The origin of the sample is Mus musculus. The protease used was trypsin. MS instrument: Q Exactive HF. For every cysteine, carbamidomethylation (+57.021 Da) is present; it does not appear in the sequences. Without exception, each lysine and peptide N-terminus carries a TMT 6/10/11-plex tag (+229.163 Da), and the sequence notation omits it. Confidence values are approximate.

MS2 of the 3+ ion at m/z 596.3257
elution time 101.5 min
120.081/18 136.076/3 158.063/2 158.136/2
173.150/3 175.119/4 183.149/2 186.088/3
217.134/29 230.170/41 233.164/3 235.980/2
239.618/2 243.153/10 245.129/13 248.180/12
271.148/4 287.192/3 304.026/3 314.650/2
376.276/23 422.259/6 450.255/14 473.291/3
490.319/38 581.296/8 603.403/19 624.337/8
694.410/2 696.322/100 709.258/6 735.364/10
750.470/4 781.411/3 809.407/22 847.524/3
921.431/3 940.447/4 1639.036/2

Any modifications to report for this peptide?
No modifications to list.

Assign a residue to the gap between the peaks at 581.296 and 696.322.
Measured gap 115.026 versus residue mass 115.027: a match to aspartate (D).

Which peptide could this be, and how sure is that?
GYMDLMPFINK
Certainty: confident, 99%

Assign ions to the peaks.
376.276 is y(1), 490.319 is y(2), 603.403 is y(3), 750.470 is y(4), 847.524 is y(5), 287.192 is b(1), 450.255 is b(2), 581.296 is b(3), 696.322 is b(4), 809.407 is b(5), 940.447 is b(6), 473.291 is y(2)-NH3, 422.259 is a(2), 781.411 is a(5), 217.134 is int. PF-CO, 245.129 is int. PF, 120.081 is F immonium, 136.076 is Y immonium, 230.170 is whole tag

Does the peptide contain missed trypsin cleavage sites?
Zero.